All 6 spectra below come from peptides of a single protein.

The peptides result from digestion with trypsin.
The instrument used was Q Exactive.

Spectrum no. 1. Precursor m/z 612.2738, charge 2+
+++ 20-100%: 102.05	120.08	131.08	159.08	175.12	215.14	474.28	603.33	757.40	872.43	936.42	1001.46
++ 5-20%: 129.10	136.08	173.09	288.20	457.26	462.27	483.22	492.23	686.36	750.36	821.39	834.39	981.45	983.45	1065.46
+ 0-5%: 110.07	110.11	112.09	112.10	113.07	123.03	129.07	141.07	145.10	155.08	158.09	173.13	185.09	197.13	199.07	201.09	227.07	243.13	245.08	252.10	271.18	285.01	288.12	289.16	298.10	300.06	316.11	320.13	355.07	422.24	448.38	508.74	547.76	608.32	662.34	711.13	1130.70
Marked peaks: 102.05 [imm(E)], 112.09 [imm(R-NH3)], 131.08 [a2], 141.07 [b2-H2O], 158.09 [y1-NH3], 159.08 [b2], 173.09 [int. AE-CO], 175.12 [y1], 201.09 [int. AE], 227.07 [int. ED-H2O], 245.08 [int. ED], 271.18 [y2-NH3], 288.12 [b3], 288.20 [y2], 298.10 [int. AED-H2O], 316.11 [int. AED], 457.26 [y3-NH3], 474.28 [y3], 603.33 [y4], 686.36 [y5-CH4SO], 750.36 [y5], 757.40 [y6-CH4SO], 821.39 [y6], 872.43 [y7-CH4SO], 936.42 [y7], 1065.46 [y8]
Best match: SAEDAM[+15.9949]EWIR - 99%

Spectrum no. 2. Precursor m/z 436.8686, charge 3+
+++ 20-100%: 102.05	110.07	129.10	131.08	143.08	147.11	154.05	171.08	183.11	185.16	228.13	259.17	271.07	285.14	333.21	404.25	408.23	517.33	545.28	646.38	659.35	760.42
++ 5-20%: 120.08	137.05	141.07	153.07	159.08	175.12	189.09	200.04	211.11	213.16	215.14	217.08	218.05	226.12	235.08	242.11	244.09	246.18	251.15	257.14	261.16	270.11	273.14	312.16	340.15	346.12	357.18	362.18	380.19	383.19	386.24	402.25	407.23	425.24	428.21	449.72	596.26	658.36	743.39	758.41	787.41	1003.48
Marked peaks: 102.05 [imm(E)], 110.07 [imm(H)], 120.08 [imm(F)], 129.10 [y1-H2O], 131.08 [y2++], 147.11 [y1], 171.08 [b2-CH4SO], 235.08 [b2], 242.11 [b3-CH4SO], 261.16 [y2], 273.14 [y4++], 346.12 [int. SEE], 380.19 [int. EIH], 408.23 [y3], 449.72 [y7-H2O++], 545.28 [y4], 787.41 [y6], 1003.48 [y8]
Best match: SM[+15.9949]ASEEIHFNK - 99%
Further peaks fit a co-eluting peptide: LNEIASVK, charge 2, m/z 437.26; its peaks: 228.13 [b2], 246.18 [y2], 333.21 [y3], 357.18 [b3], 404.25 [y4], 517.33 [y5], 646.38 [y6], 760.42 [y7]

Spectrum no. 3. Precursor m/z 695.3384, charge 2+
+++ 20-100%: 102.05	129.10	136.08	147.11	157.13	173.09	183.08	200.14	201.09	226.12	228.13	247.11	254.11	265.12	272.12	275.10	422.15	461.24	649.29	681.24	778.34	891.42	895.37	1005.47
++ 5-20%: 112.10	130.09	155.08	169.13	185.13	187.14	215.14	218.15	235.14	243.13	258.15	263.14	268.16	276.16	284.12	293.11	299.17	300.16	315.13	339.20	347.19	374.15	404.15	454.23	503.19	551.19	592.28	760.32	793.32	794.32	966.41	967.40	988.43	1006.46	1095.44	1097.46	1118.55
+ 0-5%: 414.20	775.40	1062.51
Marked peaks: 102.05 [a1], 129.10 [y1-H2O], 130.09 [y1-NH3], 147.11 [y1], 157.13 [int. AI-CO], 173.09 [a2], 183.08 [b2-H2O], 185.13 [int. AI], 200.14 [int. IN-CO], 201.09 [b2], 215.14 [int. IE-CO], 228.13 [int. IN], 243.13 [int. IE], 254.11 [b3-H2O], 258.15 [y2-H2O], 272.12 [b3], 276.16 [y2], 299.17 [int. AIN], 300.16 [int. IEG], 315.13 [int. NAE], 347.19 [y3], 374.15 [int. GMNA], 414.20 [int. NIEG], 461.24 [y4], 592.28 [y5], 649.29 [y6], 760.32 [y7-H2O], 778.34 [y7], 891.42 [y8], 1005.47 [y9], 1118.55 [y10]
Best match: EAAINIEGMNAEK - 99%

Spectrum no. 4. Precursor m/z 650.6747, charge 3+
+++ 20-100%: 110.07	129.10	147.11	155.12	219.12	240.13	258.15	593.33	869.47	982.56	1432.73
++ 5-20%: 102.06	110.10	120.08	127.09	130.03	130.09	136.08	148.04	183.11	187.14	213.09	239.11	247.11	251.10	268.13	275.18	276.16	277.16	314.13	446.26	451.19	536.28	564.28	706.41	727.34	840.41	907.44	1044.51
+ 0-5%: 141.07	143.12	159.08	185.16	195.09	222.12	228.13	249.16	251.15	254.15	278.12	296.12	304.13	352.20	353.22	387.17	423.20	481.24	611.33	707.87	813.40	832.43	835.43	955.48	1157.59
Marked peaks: 102.06 [imm(E)], 110.07 [imm(H)], 120.08 [imm(F)], 129.10 [y1-H2O], 130.09 [y1-NH3], 136.08 [imm(Y)], 141.07 [int. GT-H2O], 147.11 [y1], 159.08 [int. GT], 183.11 [b2-CH4SO], 213.09 [int. PD], 219.12 [a2], 239.11 [int. TH], 240.13 [b3-CH4SO], 247.11 [b2], 249.16 [int. LY-CO], 251.15 [int. HL], 258.15 [y2-H2O], 276.16 [y2], 277.16 [int. LY], 296.12 [int. PDT-H2O], 304.13 [b3], 314.13 [int. PDT], 352.20 [int. THL], 387.17 [b4-H2O], 446.26 [y4], 451.19 [int. PDTH], 481.24 [int. YIFG], 564.28 [int. PDTHL], 593.33 [y5], 706.41 [y6], 707.87 [y12-H2O++], 727.34 [int. PDTHLY], 869.47 [y7], 982.56 [y8], 1432.73 [y12]
Best match: M[+15.9949]VGTLPDTHLYIFGIEK - 99%

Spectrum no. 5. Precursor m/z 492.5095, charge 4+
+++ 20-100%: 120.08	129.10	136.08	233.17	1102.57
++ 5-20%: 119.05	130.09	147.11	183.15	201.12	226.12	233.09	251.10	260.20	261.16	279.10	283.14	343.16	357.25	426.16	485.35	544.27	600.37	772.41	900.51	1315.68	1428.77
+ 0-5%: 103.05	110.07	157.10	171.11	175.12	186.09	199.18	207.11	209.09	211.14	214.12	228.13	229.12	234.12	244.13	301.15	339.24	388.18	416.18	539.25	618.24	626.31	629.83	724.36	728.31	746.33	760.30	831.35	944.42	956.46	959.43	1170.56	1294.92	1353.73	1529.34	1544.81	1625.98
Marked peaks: 120.08 [imm(F)], 129.10 [y1-H2O], 130.09 [y1-NH3], 136.08 [imm(Y)], 147.11 [y1], 157.10 [int. GV], 171.11 [int. LG], 183.15 [int. PI-CO], 201.12 [int. DL-CO], 211.14 [int. PI], 214.12 [int. GGV], 228.13 [int. LGG], 229.12 [int. DL], 233.17 [a2], 244.13 [int. DK], 251.10 [int. YD-CO], 260.20 [y2], 261.16 [b2], 279.10 [int. YD], 301.15 [int. DKG], 339.24 [y3-H2O], 343.16 [int. DLGG], 357.25 [y3], 388.18 [int. SDKG], 416.18 [int. DKGD], 426.16 [int. FYD], 485.35 [y4], 539.25 [b4], 600.37 [y5], 629.83 [y12++], 772.41 [y7], 900.51 [y8], 1102.57 [y10], 1315.68 [y13], 1428.77 [y14]
Best match: LFYDLGGVSDKGDDKPIK - 99%

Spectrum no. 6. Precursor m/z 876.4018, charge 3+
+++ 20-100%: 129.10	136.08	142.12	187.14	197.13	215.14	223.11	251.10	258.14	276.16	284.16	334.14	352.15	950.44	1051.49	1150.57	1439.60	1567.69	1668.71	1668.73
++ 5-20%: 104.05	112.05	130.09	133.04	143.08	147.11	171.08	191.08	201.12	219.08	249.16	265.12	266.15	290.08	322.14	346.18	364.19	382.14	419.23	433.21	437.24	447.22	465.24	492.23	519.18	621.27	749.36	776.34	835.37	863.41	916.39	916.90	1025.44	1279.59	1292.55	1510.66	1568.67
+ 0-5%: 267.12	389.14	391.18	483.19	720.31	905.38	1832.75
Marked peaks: 104.05 [imm(M)], 129.10 [y1-H2O], 130.09 [y1-NH3], 133.04 [imm(C(cam))], 136.08 [imm(Y)], 147.11 [y1], 187.14 [a2], 191.08 [int. SM-CO], 197.13 [b2-H2O], 201.12 [int. LS], 215.14 [b2], 219.08 [int. SM], 223.11 [int. SY-CO], 251.10 [int. SY], 258.14 [y2-H2O], 265.12 [int. YT], 276.16 [y2], 284.16 [b3-H2O], 290.08 [int. C[+57.0215]E], 322.14 [int. YTG], 334.14 [int. TSY-H2O], 346.18 [int. SYL-H2O], 352.15 [int. TSY], 364.19 [int. SYL], 382.14 [int. SMY], 391.18 [y3], 437.24 [a4], 447.22 [b4-H2O], 465.24 [b4], 483.19 [int. SMYT], 492.23 [y4], 621.27 [y5], 720.31 [y12++], 749.36 [y6], 863.41 [y7], 916.39 [y16++], 950.44 [y8], 1025.44 [y18++], 1051.49 [y9], 1150.57 [y10], 1279.59 [y11], 1510.66 [y13], 1567.69 [y14], 1668.73 [y15]
Best match: ITSYLSMYTGAC[+57.0215]EVTSNKETDEK - 99%

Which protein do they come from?
(Fe-S)-binding protein (TPE_1245, S5ZU81, Treponema pedis).

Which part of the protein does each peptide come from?
SAEDAMEWIR (84-93), SMASEEIHFNK (109-119), MVGTLPDTHLYIFGIEK (222-238), ITSYLSMYTGACEVTSNKETDEK (262-284), EAAINIEGMNAEK (532-544), LFYDLGGVSDKGDDKPIK (589-606).

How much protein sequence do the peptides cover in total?
They account for 92 of the protein's 718 residues (13%).